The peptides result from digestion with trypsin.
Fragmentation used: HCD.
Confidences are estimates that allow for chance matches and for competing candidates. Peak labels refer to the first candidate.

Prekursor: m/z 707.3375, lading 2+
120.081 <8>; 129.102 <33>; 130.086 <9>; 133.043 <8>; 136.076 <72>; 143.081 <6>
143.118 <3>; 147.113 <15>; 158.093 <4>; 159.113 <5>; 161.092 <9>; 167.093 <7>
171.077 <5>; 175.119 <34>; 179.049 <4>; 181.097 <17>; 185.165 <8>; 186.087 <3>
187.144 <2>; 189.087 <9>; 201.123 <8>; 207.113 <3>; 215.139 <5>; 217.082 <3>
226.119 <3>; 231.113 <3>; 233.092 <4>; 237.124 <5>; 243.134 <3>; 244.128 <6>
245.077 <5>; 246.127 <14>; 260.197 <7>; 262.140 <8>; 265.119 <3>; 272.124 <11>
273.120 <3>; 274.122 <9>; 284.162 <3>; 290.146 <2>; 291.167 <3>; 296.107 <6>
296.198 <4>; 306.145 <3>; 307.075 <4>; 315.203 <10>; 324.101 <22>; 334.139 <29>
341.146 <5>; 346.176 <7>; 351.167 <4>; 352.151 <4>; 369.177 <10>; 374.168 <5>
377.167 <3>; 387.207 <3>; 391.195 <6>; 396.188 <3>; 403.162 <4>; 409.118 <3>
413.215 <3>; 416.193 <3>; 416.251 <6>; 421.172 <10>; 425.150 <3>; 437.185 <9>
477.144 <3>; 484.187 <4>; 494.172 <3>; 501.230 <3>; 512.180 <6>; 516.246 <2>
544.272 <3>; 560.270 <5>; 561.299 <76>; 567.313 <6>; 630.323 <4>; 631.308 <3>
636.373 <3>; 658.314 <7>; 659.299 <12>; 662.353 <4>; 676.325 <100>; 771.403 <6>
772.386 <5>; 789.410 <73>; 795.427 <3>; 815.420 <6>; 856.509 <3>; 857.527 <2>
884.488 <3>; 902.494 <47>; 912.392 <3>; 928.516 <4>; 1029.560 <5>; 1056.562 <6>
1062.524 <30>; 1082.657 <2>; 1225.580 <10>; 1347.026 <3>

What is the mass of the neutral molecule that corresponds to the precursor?
Result 1412.660 Da; calc: (m/z − 1.00728) × 2.

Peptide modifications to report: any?
Affirmative: carbamidomethylation on C4 and deamidation on N7.

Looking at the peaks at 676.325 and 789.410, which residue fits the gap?
The separation is 113.085, consistent with leucine or isoleucine (L/I) at residue mass 113.084.

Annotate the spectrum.
133.04 C(cam) immonium | 136.08 Y immonium | 158.09 y1-NH3 | 161.09 a2 | 171.08 b2-H2O | 175.12 y1 | 187.14 internal LT-CO | 189.09 b2 | 215.14 internal LT | 217.08 internal TD | 237.12 internal TY-CO | 246.13 internal C(cam)L-CO | 265.12 internal TY | 273.12 y2-NH3 | 274.12 internal C(cam)L | 290.15 y2 | 296.11 internal YC(cam)-CO | 324.10 internal YC(cam) | 334.14 b3-H2O | 352.15 b3 | 374.17 y3-NH3 | 387.21 internal C(cam)LL | 391.20 y3 | 425.15 internal TYC(cam) | 437.19 internal YC(cam)L | 484.19 a4 | 494.17 b4-H2O | 512.18 b4 | 544.27 y5-NH3 | 561.30 y5 | 658.31 y6-H2O | 659.30 y6-NH3 | 676.33 y6 | 771.40 y7-H2O | 772.39 y7-NH3 | 789.41 y7 | 884.49 y8-H2O | 902.49 y8 | 1062.52 y9 | 1225.58 y10

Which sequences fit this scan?
STYC(cam)LLN(deam)GLTDR 0.99